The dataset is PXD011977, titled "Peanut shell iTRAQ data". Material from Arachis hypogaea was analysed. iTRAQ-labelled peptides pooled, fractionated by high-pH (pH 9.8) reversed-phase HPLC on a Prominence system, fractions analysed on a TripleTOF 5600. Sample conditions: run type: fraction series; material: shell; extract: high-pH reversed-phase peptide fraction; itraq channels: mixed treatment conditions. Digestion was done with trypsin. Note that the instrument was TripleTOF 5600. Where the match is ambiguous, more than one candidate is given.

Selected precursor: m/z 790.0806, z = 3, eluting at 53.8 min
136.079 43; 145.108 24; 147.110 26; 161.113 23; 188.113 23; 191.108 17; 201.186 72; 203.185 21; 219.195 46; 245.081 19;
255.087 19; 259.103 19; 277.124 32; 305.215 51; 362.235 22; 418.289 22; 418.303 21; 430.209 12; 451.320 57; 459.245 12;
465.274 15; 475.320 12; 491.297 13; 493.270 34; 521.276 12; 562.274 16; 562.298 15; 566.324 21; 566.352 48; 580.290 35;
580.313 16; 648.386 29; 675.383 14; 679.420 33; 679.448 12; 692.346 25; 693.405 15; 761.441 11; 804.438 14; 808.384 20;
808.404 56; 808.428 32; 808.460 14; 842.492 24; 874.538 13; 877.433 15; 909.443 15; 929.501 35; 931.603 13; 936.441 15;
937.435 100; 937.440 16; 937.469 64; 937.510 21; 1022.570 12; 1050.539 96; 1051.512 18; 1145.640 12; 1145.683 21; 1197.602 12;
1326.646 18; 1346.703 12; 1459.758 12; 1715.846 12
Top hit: [iTRAQ8plex]-GMSIDEIFELSYIDK[iTRAQ8plex] - firm
Mods: an iTRAQ 8-plex tag on the N-terminus and an iTRAQ 8-plex tag on K15
Formula: C93[13C]14H170N22[15N]2O33S
Intensity explained: 36%
Bond coverage: 13 of 14
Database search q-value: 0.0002
Residues whose order the peaks leave open: I4-D5
Matched peaks:
* 451.320 = y1
* 566.352 = y2
* 679.420 = y3
* 842.492 = y4
* 465.274 = y5++
* 362.235 = b1
* 493.270 = b2
* 580.313 = b3
* 808.428 = b5
* 937.469 = b6
* 1050.539 = b7
* 1197.602 = b8
* 1326.646 = b9
* 929.501 = y13-H2O++
* 562.298 = b3-H2O
* 675.383 = b4-H2O
* 305.215 = tag ion